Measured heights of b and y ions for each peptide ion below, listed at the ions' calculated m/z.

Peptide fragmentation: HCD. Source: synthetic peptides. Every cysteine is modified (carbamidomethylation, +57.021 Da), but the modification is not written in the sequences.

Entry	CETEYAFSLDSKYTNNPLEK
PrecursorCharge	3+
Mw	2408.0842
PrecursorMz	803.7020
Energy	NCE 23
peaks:
1060.513   100 (y18²⁺)
290.081   45 (b2)
863.936   36 (y15²⁺)
945.468   36 (y16²⁺)
828.417   27 (y14²⁺)
1009.989   27 (y17²⁺)
391.128   18 (b3)
754.883   18 (y13²⁺)
520.171   9 (b4)

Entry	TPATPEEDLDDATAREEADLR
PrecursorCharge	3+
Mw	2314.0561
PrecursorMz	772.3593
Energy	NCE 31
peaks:
972.943   100 (y17²⁺)
288.203   94 (y2)
270.145   34 (b3)
371.193   25 (b4)
199.108   22 (b2)
1058.985   16 (y19²⁺)
681.318   14 (y12²⁺)
566.291   13 (y10²⁺)
623.805   13 (y11²⁺)
1023.467   13 (y18²⁺)
1361.629   13 (y12)
737.860   11 (y13²⁺)
859.895   11 (y15²⁺)
175.119   8 (y1)
795.374   8 (y14²⁺)
959.490   7 (y8)
1060.538   7 (y9)
603.310   6 (y5)
924.416   6 (y16²⁺)
1131.575   4 (y10)
474.267   3 (y4)
530.773   3 (y9²⁺)
1014.437   3 (b19²⁺)
732.352   2 (y6)
888.453   2 (y7)
1107.511   2 (y20²⁺)
1474.713   2 (y13)
1246.602   1 (y11)
1589.740   1 (y14)

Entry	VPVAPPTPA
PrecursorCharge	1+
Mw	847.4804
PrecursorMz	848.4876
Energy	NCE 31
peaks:
482.261   100 (y5)
187.108   8 (y2)
367.234   6 (b4)
197.128   5 (b2)
385.208   4 (y4)
553.298   4 (y6)
464.287   3 (b5)
662.387   3 (b7)
288.155   2 (y3)
296.197   2 (b3)
749.419   1 (y8)

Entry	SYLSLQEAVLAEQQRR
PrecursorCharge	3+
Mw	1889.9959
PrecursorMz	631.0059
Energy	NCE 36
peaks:
764.416   100 (y13²⁺)
820.958   71 (y14²⁺)
251.103   38 (b2)
664.357   31 (y11²⁺)
720.900   27 (y12²⁺)
535.807   19 (y9²⁺)
600.328   17 (y10²⁺)
175.119   12 (y1)
587.337   5 (y4)
364.187   4 (b3)
450.754   4 (y7²⁺)
787.417   4 (y6)
900.501   4 (y7)
500.288   3 (y8²⁺)
716.380   2 (y5)
902.489   2 (y15²⁺)
999.569   2 (y8)
1070.607   2 (y9)
1199.649   2 (y10)
394.212   1 (y6²⁺)

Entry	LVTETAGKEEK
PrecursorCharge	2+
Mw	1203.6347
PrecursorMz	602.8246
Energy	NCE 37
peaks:
992.490   100 (y9)
762.399   60 (y7)
213.160   51 (b2)
590.314   31 (y5)
661.352   25 (y6)
891.442   24 (y8)
496.748   18 (y9²⁺)
276.155   11 (y2)
147.113   9 (y1)
381.703   9 (y7²⁺)
314.207   8 (b3)
405.198   8 (y3)
533.293   8 (y4)
1091.558   7 (y10)
546.283   5 (y10²⁺)
446.225   3 (y8²⁺)
929.494   2 (b9)

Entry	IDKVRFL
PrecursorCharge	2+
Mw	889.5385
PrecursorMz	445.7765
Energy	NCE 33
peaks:
777.462   100 (y6)
662.435   66 (y5)
534.340   56 (y4)
389.235   28 (y6²⁺)
435.271   17 (y3)
331.721   16 (y5²⁺)
132.102   10 (y1)
229.118   7 (b2)
380.229   6 (b6²⁺)
759.451   5 (b6)
279.170   3 (y2)
306.695   2 (b5²⁺)
456.282   1 (b4)

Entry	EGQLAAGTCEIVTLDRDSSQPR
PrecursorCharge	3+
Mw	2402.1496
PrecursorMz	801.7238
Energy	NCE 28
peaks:
952.960   100 (y17²⁺)
988.479   85 (y18²⁺)
917.442   76 (y16²⁺)
1045.021   38 (y19²⁺)
315.130   22 (b3)
888.931   13 (y15²⁺)
499.251   7 (b5)
838.407   7 (y14²⁺)
428.214   6 (b4)
574.294   6 (y5)
570.288   5 (b6)
175.119   3 (y1)
400.230   3 (y3)
423.215   2 (y7²⁺)
587.794   2 (y10²⁺)
637.328   2 (y11²⁺)
693.870   2 (y12²⁺)
845.422   2 (y7)

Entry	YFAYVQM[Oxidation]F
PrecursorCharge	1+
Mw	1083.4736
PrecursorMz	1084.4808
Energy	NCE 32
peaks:
382.176   100 (b3)
311.139   50 (b2)
313.122   40 (y2)
441.180   18 (y3)
545.239   18 (b4)
166.086   8 (y1)
540.249   5 (y4)
644.308   5 (b5)
703.312   3 (y5)
772.366   3 (b6)

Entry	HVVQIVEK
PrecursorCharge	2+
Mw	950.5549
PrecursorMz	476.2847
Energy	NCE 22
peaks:
715.435   100 (y6)
237.135   80 (b2)
814.503   31 (y7)
147.113   22 (y1)
276.155   19 (y2)
676.414   17 (b6)
577.346   15 (b5)
805.457   14 (b7)
616.366   8 (y5)
336.203   7 (b3)
375.224   7 (y3)
464.262   6 (b4)
338.711   4 (b6²⁺)
488.308   3 (y4)
289.176   1 (b5²⁺)

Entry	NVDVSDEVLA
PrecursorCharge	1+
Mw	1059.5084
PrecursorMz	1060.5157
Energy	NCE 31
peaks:
329.146   100 (b3)
214.119   53 (b2)
759.316   42 (b7)
428.214   33 (b4)
858.384   19 (b8)
515.246   17 (b5)
630.273   9 (b6)